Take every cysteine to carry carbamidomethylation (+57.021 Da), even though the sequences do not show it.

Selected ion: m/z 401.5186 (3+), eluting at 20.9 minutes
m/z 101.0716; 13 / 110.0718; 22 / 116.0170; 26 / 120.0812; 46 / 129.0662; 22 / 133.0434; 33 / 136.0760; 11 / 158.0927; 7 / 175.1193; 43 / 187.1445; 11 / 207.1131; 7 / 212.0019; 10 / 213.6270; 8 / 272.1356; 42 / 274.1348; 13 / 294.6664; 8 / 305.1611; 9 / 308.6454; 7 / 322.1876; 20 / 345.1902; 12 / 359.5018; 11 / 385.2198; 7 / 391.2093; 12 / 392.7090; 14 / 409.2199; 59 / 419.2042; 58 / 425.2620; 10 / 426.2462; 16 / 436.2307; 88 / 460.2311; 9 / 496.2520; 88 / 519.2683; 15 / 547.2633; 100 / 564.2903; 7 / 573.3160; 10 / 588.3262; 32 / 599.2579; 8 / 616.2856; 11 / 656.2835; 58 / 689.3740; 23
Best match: RDFQCSSFR (99%)
Formula: C50H75N17O16S
Theoretical neutral mass: 1201.5298 Da
Matched intensity: 61%
Bonds covered: 7 of 8
Species: Homo sapiens
Observed mass: 1201.534 Da
Fragment assignments:
175.1193  y1
322.1876  y2
409.2199  y3
496.2520  y4
656.2835  y5
272.1356  b2
419.2042  b3
547.2633  b4
274.1348  b4^2
158.0927  y1-NH3
305.1611  y2-NH3
391.2093  a3
519.2683  a4
101.0716  imm. Q
120.0812  imm. F
133.0434  imm. C(cam)

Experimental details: The biological source of the sample is Homo sapiens. Sample details: strain: U2OS; material: cells; method: Q Exactive HF; fraction: F4. Proteins were subjected to digestion with trypsin. Which fragmentation method? HCD.